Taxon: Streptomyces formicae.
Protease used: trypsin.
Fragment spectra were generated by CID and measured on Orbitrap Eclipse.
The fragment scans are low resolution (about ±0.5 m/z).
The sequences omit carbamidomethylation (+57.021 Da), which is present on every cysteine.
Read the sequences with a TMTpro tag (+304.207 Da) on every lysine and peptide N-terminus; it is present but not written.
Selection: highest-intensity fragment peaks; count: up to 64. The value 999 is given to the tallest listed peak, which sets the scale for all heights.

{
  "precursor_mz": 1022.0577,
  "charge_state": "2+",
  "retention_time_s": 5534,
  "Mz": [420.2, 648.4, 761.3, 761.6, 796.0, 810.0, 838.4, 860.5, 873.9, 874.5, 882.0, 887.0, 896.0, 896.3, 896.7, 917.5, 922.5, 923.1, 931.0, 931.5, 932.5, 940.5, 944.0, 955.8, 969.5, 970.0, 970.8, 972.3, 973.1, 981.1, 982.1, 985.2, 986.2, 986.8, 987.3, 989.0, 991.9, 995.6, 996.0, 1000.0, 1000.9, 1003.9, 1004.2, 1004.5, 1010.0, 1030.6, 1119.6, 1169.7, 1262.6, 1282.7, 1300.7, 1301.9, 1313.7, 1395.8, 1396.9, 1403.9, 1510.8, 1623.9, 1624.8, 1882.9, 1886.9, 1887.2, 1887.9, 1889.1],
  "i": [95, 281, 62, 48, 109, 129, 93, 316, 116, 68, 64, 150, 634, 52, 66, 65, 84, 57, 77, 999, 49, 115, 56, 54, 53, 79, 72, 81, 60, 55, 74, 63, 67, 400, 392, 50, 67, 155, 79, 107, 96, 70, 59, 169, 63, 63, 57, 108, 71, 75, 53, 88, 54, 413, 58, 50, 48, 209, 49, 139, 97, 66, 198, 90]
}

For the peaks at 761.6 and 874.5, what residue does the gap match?
The gap is 112.9, which matches leucine or isoleucine (L/I), residue mass 113.1.

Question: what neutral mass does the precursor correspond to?
Mass (neutral) 2042.101 Da, computed as (m/z − 1.00728) × 2.

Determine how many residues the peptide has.
A total of 15 residues.

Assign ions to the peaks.
y10 1169.7, y11 +L 1282.7, y12 +L 1395.8, y13 +D 1510.8, y14 +L 1623.9, b1 +D 420.2, b3 +LD 648.4, b4 +L 761.6, b5 +L 874.5, b6 +R 1030.6, b9 +PIY 1403.9, b11++ +SQ 810.0, b12++ +T 860.5, b13++ +A 896.0, b14++ +A 931.5, y9-H2O 995.6, b13-H2O++ 887.0, y12 isotope 1396.9, y14 isotope 1624.8

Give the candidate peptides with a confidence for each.
DLDLLRPIYSQTAAY, probability 0.99

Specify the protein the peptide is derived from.
S-adenosylmethionine synthase (metK, A0A291Q450), residues 361 to 375.